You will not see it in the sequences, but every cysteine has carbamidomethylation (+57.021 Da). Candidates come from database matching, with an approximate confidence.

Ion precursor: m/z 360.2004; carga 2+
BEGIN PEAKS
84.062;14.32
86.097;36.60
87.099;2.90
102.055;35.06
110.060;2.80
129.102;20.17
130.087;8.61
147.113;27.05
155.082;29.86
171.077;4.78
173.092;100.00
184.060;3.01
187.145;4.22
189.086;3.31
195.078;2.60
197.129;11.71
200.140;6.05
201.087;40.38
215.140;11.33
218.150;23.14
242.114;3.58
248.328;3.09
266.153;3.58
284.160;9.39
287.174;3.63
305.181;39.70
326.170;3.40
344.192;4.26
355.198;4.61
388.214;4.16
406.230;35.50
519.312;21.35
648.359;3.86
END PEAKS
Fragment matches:
mz,ion
147.113,y(1)
218.150,y(2)
305.181,y(3)
406.230,y(4)
519.312,y(5)
648.359,y(6)
201.087,b(2)
129.102,y(1)-H2O
130.087,y(1)-NH3
200.140,y(2)-H2O
287.174,y(3)-H2O
388.214,y(4)-H2O
173.092,a(2)
171.077,int. TS-H2O
187.145,int. IT-CO
189.086,int. TS
197.129,int. IT-H2O
215.140,int. IT
86.097,Imm-L/I
102.055,Imm-E
87.099,Imm-L/I M+1
Proposed peptides:
1) AEITSAK (very high)
Elemental formula: C30H54N8O12; Calculated mass: 718.3861 Da; Mass error: +0.2 ppm; Share of listed intensity explained: 84%; From protein: Large ribosomal subunit protein uL22 (rplV, P61182); Location: 2-8; Precursor neutral mass: 718.386 Da

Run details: Organism: Streptococcus pneumoniae TIGR4. The sample: strain: TIGR4; material: purified 70S ribosome; extract: in-gel trypsin digest, three gel slices. Cleaved with trypsin. Instrument for these spectra: Q Exactive HF.